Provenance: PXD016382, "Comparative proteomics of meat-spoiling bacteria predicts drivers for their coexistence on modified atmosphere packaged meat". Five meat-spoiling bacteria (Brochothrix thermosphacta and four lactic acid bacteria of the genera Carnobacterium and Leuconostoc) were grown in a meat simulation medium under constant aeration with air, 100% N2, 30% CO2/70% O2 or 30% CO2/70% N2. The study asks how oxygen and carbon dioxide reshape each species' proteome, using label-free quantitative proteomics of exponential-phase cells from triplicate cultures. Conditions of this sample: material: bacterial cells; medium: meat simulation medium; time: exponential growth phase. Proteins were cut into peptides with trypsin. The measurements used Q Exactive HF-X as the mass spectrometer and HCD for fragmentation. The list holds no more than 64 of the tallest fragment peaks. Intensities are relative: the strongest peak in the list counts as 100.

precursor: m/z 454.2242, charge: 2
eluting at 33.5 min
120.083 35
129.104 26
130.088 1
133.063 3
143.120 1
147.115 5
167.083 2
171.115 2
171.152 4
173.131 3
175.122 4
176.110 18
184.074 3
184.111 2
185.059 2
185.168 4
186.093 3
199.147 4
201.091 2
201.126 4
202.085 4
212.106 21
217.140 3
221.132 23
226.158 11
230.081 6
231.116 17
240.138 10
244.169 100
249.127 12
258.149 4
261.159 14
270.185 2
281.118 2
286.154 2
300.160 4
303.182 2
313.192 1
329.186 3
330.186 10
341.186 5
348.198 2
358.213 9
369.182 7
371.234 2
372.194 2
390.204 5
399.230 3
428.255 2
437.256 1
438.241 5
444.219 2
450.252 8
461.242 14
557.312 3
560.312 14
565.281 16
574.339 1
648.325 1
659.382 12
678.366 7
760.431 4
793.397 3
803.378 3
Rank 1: NDIDFQR
Probability: 99%
Modified residues: none
Elemental formula: C38H58N12O14
Cleavages seen: 6 of 6
Precursor neutral mass: 906.434 Da
Matched peaks:
120.083 F immonium
175.122 y1
202.085 a2
230.081 b2
286.154 y2-NH3
303.182 y2
450.252 y3
565.281 y4
678.366 y5
793.397 y6
Likely also present: FTVVAEKN (2+, m/z 454.25): y1 133.063, b2 249.127, y2 261.159, b3 348.198, y3 390.204, y4 461.242, y5 560.312, y6 659.382, y7 760.431